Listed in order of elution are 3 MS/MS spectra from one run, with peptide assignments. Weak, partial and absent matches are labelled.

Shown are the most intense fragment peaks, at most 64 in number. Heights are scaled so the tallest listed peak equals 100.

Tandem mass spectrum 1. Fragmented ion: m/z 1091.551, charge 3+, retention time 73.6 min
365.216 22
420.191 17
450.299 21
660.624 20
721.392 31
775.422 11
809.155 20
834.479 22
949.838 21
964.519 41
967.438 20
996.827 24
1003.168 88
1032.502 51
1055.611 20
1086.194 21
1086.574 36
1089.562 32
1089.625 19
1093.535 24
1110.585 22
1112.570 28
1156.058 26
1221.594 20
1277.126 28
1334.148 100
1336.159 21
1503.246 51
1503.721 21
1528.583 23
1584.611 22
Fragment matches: 775.422 [y7]; 1032.502 [y19++]; 1334.148 [y24++]; 1503.246 [y27++]; 365.216 [b4]; 721.392 [b7]; 834.479 [b8]; 1110.585 [b10]
Proposed sequence: [Delta:H(2)C(2)]-AGLPLQDLEFVQFHPTGIYGAGC[Carbamidomethyl]LITEGSR
Estimated confidence: tentative

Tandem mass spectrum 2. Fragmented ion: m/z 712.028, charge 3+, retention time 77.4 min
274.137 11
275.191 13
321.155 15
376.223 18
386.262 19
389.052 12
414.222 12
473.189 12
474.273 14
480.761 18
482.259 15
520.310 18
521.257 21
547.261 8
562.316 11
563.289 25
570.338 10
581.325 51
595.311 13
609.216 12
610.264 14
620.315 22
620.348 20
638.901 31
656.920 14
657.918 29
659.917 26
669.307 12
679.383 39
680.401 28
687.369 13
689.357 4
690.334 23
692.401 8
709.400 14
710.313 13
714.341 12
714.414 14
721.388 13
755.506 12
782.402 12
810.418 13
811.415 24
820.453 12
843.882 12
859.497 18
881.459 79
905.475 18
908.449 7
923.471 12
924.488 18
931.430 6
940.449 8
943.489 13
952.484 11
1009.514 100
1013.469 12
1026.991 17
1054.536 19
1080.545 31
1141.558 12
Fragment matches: 679.383 [y5]; 810.418 [y6]; 881.459 [y7]; 952.484 [y8]; 1009.514 [y9]; 1080.545 [y10]; 482.259 [b5]; 581.325 [b6]; 680.401 [b7]; 923.471 [b10]; 1054.536 [b11]; 905.475 [b10-H2O]
Proposed sequence: [Acetyl]-VSGPVVVADGMAGAAMYELVR
Estimated confidence: good

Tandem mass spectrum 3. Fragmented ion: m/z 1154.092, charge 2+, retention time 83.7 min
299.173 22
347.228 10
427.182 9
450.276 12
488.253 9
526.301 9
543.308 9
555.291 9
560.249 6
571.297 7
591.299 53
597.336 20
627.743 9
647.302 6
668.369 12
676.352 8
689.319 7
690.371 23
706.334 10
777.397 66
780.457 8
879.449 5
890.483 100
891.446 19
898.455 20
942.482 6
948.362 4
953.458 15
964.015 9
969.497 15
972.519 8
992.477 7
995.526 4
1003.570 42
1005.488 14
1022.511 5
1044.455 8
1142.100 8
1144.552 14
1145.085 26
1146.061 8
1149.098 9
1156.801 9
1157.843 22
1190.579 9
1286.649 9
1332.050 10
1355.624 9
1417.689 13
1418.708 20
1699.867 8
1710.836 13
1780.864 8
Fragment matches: 347.228 [y3]; 591.299 [y5]; 690.371 [y6]; 777.397 [y7]; 890.483 [y8]; 1003.570 [y9]; 1710.836 [y16]; 891.446 [y17++]; 299.173 [b3]; 526.301 [b5]; 597.336 [b6]; 668.369 [b7]; 898.455 [b9]; 969.497 [b10]; 1417.689 [b14]; 1022.511 [b11-H2O]; 1699.867 [b17-NH3]; 1145.085 [prec-H2O++]
Proposed sequence: INAINAATEAAC[Trioxidation]LILSVDETVK
Estimated confidence: good

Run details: Taxonomy: Arabidopsis thaliana. Recorded for this sample: extract: IgG bead affinity purification, in-gel tryptic digest. Enzymatic digestion was performed using trypsin. Run on maXis.